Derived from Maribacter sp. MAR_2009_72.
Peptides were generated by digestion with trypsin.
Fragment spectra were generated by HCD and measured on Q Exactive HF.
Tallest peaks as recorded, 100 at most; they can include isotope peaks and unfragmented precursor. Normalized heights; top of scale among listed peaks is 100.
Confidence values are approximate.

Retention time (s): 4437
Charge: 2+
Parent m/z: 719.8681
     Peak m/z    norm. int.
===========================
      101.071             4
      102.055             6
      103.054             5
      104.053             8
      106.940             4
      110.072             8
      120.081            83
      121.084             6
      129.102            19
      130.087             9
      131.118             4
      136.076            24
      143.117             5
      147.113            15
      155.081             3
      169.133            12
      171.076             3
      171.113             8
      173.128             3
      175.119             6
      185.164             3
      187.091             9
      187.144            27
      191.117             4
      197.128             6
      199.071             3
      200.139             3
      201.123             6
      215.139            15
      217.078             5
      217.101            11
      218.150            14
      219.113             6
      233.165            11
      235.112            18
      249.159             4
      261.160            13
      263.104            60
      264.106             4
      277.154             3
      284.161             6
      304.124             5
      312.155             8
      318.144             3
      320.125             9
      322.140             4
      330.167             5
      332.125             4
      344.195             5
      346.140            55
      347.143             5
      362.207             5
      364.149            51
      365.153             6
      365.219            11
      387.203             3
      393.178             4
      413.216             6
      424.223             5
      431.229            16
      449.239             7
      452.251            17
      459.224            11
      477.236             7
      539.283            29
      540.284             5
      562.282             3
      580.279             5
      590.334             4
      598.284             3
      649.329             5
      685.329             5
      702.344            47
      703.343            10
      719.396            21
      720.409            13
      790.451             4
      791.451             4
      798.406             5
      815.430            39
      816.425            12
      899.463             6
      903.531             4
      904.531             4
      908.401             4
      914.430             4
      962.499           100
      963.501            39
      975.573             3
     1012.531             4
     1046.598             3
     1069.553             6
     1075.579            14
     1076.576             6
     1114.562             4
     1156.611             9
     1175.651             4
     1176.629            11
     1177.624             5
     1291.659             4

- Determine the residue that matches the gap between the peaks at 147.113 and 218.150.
  A residue mass of 71.037, that of alanine (A), matches the observed gap of 71.037.

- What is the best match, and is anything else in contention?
  FDTIFLYSSFAK
How sure: confident, 99%
Other candidates: nothing close

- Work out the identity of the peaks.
  immonium F 120.081, immonium F iso1 121.084, y1-H2O+ 129.102, y1-NH3+ 130.087, immonium Y 136.076, y1+ 147.113, internal TI-CO 187.144, internal FA-CO 191.117, internal TI-H2O 197.128, y2-H2O+ 200.139, y2-NH3+ 201.123, internal TI 215.139, y2+ 218.150, internal FA 219.113, internal IF-CO 233.165, internal LY-CO 249.159, internal IF 261.160, b2+ 263.104, b2+ iso1 264.106, internal LY 277.154, internal DTI-H2O 312.155, internal SSF 322.140, internal DTI 330.167, internal TIF-H2O 344.195, b3-H2O+ 346.140, b3-H2O+ iso1 347.143, internal TIF 362.207, b3+ 364.149, b3+ iso1 365.153, y3+ 365.219, internal SSFA 393.178, internal FLY 424.223, a4+ 449.239, y4+ 452.251, b4-H2O+ 459.224, b4+ 477.236, y5+ 539.283, y5+ iso1 540.284, y6+ 702.344, y6+ iso1 703.343, y7-NH3+ 798.406, y7+ 815.430, y8+ 962.499, y8+ iso1 963.501, y9+ 1075.579, y9+ iso1 1076.576, y10+ 1176.629, y10+ iso1 1177.624, y11+ 1291.659

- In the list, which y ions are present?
  y1, y2, y3, y4, y5, y6, y7, y8, y9, y10 and y11.

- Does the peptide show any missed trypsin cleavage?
  There are none.

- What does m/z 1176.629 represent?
  The signal at m/z 1176.629 corresponds to y10+, namely the last 10 residues (TIFLYSSFAK), charge 1+.

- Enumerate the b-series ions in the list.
  b2, b3 and b4.